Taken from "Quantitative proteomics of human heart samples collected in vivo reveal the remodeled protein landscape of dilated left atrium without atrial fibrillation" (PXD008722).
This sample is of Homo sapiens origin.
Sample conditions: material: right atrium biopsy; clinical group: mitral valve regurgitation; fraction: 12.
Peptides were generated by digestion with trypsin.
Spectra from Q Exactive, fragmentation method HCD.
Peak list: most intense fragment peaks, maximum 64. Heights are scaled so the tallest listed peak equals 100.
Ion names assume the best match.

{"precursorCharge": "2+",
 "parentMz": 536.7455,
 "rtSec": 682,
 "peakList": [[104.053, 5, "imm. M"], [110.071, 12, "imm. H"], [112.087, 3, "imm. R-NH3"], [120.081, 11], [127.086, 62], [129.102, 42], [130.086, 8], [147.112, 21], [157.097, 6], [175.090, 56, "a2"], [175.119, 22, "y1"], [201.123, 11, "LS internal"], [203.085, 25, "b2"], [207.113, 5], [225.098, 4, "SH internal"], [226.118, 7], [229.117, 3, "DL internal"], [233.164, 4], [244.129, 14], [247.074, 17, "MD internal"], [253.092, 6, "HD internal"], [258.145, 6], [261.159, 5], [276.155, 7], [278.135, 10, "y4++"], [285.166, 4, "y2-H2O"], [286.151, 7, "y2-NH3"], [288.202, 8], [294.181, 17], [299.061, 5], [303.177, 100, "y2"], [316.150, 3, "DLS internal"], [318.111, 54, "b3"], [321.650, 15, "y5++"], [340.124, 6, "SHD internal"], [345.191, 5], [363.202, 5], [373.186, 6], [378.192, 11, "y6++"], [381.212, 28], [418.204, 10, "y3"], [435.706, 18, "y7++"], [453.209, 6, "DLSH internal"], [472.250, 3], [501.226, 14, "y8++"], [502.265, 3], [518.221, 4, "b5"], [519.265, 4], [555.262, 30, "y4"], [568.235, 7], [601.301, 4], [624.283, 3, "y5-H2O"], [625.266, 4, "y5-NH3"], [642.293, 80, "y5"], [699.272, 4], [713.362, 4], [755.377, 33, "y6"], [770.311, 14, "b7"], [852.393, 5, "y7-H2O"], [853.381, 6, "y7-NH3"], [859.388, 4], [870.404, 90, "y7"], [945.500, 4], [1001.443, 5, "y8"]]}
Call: AMDLSHDQR
Assignment confidence: 99%
Elemental formula: C42H69N15O16S
Intensity explained: 69%
Backbone bonds with an ion: 8 of 8
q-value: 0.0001
Taxon: Homo sapiens